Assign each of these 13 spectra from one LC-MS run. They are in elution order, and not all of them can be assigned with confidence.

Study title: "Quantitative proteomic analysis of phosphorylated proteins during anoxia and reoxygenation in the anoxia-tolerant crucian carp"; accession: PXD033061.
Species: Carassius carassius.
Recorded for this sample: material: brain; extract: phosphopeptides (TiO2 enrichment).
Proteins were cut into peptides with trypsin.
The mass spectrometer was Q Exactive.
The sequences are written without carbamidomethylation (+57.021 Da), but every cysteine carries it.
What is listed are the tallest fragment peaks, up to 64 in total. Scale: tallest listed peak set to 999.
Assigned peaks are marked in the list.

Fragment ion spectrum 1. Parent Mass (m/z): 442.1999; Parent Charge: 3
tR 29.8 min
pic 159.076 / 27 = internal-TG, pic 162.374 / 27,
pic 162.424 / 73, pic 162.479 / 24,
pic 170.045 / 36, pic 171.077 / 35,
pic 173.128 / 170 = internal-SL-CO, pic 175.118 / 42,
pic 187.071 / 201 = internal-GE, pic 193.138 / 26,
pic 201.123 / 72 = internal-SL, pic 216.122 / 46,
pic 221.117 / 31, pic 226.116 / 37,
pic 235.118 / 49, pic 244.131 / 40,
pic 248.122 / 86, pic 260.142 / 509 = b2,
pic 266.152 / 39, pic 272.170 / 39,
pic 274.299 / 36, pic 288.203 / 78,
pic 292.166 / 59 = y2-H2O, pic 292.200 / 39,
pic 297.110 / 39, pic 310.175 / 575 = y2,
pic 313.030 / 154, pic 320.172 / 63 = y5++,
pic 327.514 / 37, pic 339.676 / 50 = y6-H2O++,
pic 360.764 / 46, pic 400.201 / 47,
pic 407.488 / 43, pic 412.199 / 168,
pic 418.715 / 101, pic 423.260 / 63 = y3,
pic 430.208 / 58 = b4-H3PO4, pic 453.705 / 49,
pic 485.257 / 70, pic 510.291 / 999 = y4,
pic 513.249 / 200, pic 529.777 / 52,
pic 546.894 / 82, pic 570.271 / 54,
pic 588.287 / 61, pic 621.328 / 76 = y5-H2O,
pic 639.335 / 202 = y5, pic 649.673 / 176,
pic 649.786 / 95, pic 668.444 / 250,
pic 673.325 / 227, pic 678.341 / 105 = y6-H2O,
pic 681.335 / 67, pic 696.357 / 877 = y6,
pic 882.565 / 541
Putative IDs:
* KMS[Phospho]TTGESLYK (fair, 70%)
* KMST[Phospho]TGESLYK (speculative, 25%)
The site of the modification is ambiguous.

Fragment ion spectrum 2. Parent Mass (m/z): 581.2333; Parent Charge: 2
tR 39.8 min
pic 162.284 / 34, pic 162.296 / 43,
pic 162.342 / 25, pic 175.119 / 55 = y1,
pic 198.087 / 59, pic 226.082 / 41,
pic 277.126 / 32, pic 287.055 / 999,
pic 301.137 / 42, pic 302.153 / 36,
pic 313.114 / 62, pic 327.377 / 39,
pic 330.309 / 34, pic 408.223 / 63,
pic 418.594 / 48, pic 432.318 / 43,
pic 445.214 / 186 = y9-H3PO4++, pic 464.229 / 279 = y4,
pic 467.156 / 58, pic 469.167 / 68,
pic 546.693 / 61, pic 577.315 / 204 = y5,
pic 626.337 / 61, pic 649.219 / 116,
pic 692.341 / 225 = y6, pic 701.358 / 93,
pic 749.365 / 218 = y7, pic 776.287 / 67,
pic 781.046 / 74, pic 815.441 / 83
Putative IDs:
* SSS[Phospho]AGDIMASR (fair, 75%)
* SS[Phospho]SAGDIMASR (speculative, 15%)
* S[Phospho]SSAGDIMASR (speculative, 10%)
The site of the modification is ambiguous.

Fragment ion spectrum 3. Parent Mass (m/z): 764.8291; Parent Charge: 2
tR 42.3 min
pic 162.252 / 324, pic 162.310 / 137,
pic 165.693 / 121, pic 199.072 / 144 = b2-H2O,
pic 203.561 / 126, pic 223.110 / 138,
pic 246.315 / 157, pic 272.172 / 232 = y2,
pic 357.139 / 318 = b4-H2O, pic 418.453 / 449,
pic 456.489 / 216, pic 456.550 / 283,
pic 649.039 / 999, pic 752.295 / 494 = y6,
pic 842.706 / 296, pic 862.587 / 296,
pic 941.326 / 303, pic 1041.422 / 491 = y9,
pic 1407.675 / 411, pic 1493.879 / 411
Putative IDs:
* DTASLSTTPSES[Phospho]PR (tentative, 50%)
* DTASLSTTPS[Phospho]ESPR (speculative, 5%)
The site of the modification is ambiguous.

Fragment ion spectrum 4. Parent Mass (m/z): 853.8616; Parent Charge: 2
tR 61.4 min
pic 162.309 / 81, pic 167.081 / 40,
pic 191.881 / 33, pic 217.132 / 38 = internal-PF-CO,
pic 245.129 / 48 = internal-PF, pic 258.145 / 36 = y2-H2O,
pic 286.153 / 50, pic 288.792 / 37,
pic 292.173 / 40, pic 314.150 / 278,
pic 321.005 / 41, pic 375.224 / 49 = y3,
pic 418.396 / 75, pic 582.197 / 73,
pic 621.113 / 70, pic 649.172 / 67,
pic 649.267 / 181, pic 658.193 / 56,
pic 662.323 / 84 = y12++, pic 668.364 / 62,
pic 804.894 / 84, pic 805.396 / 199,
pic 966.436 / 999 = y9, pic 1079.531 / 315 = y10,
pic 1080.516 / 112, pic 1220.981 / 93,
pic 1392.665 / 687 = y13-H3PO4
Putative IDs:
* ESS[Phospho]PFINSSTSDVEK (fair, 70%)
* ES[Phospho]SPFINSSTSDVEK (speculative, 20%)
The site of the modification is ambiguous.

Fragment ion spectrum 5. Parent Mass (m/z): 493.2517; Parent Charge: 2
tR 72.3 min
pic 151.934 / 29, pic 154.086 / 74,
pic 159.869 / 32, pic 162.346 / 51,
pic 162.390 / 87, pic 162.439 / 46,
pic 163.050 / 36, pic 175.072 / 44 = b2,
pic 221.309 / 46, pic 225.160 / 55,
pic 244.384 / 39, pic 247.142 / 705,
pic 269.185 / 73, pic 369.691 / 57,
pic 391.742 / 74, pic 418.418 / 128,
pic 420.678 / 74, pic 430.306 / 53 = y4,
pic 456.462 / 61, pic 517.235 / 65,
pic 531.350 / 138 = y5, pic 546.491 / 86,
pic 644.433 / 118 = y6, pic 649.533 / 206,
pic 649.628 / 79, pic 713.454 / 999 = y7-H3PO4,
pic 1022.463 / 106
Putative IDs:
* SSS[Phospho]LTALVK (good, 90%)

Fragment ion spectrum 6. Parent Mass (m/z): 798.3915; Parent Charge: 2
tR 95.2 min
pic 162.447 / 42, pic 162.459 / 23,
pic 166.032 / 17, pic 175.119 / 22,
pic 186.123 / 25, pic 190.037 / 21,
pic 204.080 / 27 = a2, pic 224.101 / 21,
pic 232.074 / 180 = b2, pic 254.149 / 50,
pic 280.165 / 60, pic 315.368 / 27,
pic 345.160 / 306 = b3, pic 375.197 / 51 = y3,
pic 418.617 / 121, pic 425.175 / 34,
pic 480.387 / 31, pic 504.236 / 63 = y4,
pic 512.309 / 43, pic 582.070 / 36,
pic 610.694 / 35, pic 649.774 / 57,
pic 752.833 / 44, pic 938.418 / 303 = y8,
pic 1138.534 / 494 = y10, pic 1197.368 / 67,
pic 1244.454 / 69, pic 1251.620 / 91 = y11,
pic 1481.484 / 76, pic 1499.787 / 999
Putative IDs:
* ACLISLGYDVENNK (good, 90%)

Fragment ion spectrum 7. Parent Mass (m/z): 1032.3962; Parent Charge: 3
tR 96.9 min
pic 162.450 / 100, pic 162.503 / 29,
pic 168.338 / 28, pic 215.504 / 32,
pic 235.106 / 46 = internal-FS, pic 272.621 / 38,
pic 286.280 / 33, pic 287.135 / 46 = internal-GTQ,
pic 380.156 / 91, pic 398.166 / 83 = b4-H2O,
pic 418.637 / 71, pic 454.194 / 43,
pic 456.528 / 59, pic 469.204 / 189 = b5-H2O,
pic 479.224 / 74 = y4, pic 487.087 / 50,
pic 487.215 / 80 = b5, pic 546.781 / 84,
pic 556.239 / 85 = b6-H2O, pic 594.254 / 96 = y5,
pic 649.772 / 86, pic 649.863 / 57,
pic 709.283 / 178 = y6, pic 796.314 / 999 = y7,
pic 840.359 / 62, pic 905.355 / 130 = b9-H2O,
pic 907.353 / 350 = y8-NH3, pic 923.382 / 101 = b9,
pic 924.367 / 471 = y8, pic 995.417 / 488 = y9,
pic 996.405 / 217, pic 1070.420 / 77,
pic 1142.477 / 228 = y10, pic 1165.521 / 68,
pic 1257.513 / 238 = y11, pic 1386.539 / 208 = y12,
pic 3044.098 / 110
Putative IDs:
* EGTQASEGYFSQS[Phospho]QEEDFAQSDDCTAK (tentative, 50%)
* EGTQASEGYFS[Phospho]QSQEEDFAQSDDCTAK (tentative, 40%)
The site of the modification is ambiguous.

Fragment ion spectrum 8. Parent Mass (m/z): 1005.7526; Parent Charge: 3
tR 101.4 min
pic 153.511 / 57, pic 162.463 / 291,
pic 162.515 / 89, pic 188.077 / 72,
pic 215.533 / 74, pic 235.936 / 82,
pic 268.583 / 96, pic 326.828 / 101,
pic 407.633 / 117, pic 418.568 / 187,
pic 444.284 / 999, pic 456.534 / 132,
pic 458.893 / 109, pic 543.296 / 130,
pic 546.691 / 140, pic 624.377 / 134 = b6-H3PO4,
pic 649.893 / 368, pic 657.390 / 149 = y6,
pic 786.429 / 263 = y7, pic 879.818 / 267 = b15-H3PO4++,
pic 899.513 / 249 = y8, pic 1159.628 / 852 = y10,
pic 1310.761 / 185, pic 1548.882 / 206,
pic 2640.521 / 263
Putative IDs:
* KKQGS[Phospho]IDSDMEDS[Phospho]DCPYIENVPSIK (tentative, 40%)
* KKQGS[Phospho]IDS[Phospho]DMEDSDCPYIENVPSIK (speculative, 30%)
* KKQGSIDS[Phospho]DMEDS[Phospho]DCPYIENVPSIK (speculative, 20%)
The site of the modification is ambiguous.

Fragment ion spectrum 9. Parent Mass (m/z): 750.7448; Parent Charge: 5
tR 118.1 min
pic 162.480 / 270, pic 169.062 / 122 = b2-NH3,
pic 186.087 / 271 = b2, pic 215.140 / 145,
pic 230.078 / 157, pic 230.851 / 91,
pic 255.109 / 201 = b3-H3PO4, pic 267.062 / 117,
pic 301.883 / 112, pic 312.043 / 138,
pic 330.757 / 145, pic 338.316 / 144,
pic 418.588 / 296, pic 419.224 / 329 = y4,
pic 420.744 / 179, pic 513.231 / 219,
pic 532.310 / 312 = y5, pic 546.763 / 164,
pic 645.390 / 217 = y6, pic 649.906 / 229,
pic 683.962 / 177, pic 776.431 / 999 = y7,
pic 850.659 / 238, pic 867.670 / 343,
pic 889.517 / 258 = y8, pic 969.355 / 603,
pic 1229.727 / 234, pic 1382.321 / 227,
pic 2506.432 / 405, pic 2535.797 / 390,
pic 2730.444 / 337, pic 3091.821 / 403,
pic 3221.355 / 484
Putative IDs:
* GQS[Phospho]PSGSMGSDKDSHIQHMDKVNDELLMLITGNK (tentative, 45%)

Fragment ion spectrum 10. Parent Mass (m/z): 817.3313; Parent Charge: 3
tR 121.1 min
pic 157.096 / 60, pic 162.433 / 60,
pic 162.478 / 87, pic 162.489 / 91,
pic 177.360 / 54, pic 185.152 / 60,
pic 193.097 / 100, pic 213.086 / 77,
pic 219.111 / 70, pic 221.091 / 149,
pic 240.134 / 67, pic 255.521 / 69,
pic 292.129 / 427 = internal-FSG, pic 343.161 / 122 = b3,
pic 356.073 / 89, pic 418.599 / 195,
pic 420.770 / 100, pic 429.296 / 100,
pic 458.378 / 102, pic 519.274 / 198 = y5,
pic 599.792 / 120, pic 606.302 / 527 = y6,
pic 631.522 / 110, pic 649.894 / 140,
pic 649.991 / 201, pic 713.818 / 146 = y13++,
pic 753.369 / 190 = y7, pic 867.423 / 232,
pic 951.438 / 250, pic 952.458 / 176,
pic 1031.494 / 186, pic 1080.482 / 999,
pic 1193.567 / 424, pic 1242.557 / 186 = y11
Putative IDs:
* NDLQS[Phospho]PCEPSPDYNFSGVMGR (fair, 80%)
* NDLQSPCEPS[Phospho]PDYNFSGVMGR (speculative, 5%)
The site of the modification is ambiguous.

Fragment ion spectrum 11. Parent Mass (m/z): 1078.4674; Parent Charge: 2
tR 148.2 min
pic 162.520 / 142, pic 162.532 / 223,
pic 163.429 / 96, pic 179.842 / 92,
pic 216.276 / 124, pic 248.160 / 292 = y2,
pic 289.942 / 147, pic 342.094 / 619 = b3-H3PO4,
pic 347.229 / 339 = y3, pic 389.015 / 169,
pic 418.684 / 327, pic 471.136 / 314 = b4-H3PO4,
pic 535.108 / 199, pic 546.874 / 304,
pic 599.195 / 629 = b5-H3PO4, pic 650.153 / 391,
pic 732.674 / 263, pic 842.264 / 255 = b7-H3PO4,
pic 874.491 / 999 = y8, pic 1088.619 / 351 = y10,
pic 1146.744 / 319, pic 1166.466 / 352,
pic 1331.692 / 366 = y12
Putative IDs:
* [Acetyl]-S[Phospho]DDEQQDQTIAEDLVVTK (firm, 99%)

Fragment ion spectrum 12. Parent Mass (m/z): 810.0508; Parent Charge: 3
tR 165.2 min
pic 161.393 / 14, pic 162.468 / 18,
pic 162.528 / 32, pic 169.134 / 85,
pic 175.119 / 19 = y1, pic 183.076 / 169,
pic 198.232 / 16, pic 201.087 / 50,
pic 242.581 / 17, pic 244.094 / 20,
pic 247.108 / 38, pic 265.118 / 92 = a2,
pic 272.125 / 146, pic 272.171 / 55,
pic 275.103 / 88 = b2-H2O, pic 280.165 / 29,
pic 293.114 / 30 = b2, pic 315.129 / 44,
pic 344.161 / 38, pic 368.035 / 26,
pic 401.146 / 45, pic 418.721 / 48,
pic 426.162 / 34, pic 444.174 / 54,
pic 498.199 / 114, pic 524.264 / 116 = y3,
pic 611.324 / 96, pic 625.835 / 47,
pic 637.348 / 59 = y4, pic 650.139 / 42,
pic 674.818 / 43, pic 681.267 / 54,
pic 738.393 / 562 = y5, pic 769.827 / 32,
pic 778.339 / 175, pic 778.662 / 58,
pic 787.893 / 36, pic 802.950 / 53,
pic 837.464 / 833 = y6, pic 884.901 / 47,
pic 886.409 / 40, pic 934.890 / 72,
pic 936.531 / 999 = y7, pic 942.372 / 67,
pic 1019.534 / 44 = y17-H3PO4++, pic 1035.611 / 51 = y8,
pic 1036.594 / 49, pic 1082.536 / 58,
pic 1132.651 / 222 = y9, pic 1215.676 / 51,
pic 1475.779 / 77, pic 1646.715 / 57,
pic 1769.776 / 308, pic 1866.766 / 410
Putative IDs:
* EYGS[Phospho]PLKPYT[Phospho]PVVVTLWYR (good, 95%)

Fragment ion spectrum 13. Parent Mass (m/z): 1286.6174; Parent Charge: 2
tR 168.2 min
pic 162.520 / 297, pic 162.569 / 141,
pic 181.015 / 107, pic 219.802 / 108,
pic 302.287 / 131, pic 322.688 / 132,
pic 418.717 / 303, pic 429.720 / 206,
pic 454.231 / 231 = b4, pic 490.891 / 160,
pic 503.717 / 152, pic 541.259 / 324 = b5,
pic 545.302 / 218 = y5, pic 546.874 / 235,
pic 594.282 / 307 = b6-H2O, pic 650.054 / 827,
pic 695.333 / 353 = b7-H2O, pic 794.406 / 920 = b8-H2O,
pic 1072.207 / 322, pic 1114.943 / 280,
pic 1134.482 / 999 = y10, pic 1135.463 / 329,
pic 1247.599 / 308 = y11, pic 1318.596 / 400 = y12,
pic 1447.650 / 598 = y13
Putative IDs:
* [Gln->pyro-Glu]-QTLQSATVEAIEAIETDEDGEAIR (good, 90%)